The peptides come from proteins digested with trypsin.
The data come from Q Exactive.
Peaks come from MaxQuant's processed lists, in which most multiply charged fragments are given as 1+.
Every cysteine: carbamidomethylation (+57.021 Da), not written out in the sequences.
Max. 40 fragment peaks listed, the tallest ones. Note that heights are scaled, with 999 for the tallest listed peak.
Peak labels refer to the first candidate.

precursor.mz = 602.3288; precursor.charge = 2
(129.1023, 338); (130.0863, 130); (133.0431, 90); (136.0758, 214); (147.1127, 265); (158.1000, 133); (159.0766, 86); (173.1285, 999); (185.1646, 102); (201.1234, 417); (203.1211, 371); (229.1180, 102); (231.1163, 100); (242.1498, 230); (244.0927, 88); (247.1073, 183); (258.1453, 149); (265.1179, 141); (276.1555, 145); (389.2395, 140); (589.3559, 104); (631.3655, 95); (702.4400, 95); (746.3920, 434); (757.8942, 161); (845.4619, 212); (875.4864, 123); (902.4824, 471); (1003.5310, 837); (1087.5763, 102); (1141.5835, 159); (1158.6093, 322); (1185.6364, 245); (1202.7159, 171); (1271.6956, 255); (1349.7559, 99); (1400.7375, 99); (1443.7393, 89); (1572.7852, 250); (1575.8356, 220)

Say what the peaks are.
129.10 [y1-H2O], 130.09 [y1-NH3], 147.11 [y1], 159.08 [internal-TG], 173.13 [a2], 201.12 [b2], 258.15 [y2-H2O], 276.16 [y2], 389.24 [y3], 631.37 [y5], 746.39 [y6], 845.46 [y7], 902.48 [y8], 1003.53 [y9]

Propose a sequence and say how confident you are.
SLTGVDEILEK (99%)